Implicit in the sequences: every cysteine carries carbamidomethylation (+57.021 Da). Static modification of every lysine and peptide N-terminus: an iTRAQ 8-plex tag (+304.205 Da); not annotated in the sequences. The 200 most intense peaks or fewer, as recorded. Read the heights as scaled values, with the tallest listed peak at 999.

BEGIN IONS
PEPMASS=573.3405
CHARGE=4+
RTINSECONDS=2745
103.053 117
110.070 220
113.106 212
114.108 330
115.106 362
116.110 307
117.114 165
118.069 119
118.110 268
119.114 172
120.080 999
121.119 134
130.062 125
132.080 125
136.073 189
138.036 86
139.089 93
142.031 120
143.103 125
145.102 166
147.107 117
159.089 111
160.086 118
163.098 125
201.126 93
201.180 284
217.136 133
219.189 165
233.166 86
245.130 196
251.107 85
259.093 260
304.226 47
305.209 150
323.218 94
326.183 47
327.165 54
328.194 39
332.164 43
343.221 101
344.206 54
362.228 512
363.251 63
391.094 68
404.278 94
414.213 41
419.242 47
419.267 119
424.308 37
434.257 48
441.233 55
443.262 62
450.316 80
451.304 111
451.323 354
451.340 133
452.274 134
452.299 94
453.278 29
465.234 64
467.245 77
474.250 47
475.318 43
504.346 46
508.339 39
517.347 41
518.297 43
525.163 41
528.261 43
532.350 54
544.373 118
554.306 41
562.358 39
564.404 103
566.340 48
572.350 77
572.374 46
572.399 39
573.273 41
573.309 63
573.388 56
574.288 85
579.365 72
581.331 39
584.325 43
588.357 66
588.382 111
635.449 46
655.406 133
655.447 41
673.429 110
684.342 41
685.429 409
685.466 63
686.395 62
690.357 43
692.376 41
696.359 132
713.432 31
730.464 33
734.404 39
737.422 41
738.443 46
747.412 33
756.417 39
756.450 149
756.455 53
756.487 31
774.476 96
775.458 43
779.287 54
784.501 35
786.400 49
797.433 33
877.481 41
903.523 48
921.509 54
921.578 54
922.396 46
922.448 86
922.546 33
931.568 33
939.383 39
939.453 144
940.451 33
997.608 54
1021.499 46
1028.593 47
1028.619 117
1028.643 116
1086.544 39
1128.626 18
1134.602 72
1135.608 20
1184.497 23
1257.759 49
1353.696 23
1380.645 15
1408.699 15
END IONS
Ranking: {"GPITTFIVEPFVPHK": "99%"}
PTMs: only the fixed ones | Chemical formula: C96[13C]14H172N24[15N]2O26 | Error: -0.8 ppm | Backbone bonds with an ion: 9 of 14 | Organism: Arachis hypogaea | Order taken from the database: P2-T4, F6-E9
What each peak is: b1 = 362.23 | y3 = 685.43 | reporter = 115.11 | y1 = 451.32 | reporter = 114.11 | reporter = 116.11 | reporter = 118.11 | H immonium = 110.07 | reporter = 113.11 | reporter = 119.11 | reporter = 117.11 | reporter = 121.12 | b4-H2O = 655.41 | a3 = 544.37 | y6 = 1028.62 | y2 = 588.38 | b4 = 673.43 | y3++ = 343.22 | b5 = 774.48 | b5-H2O = 756.46 | b6-H2O = 903.52 | y4 = 784.50 | y5 = 931.57

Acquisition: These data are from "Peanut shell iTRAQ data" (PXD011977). This one is from Arachis hypogaea. The sample: run type: fraction series; material: shell; extract: high-pH reversed-phase peptide fraction; itraq channels: mixed treatment conditions. Digestion of the proteins employed trypsin. Data acquired on TripleTOF 5600.